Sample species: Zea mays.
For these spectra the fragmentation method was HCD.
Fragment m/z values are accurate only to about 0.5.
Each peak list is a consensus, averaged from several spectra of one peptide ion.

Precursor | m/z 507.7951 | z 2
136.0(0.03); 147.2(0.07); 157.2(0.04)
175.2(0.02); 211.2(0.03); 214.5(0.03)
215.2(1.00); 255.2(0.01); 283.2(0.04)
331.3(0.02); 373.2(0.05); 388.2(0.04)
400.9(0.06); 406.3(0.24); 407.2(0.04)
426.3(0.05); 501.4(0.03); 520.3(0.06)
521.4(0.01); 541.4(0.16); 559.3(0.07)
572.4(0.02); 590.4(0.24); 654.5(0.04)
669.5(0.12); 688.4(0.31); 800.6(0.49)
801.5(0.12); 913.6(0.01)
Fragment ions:
- y1+, 147.2
- b2+, 215.2
- y3-H2O+, 331.3
- y4-H2O+, 388.2
- y8++, 400.9
- y4+, 406.3
- y4+ M+1, 407.2
- y5-H2O+, 501.4
- y6-H2O+, 572.4
- y6+, 590.4
- y7-H2O+, 669.5
- y8+, 800.6
- y8+ M+1, 801.5
Best match: TLLPALGSDK (very strong, 99%)
Mods: none; Monoisotopic mass: 1013.5757 Da; Bond coverage: 4 of 9; Order not shown by the fragments: T1-L2, L3-P4, A5-L6, G7-D9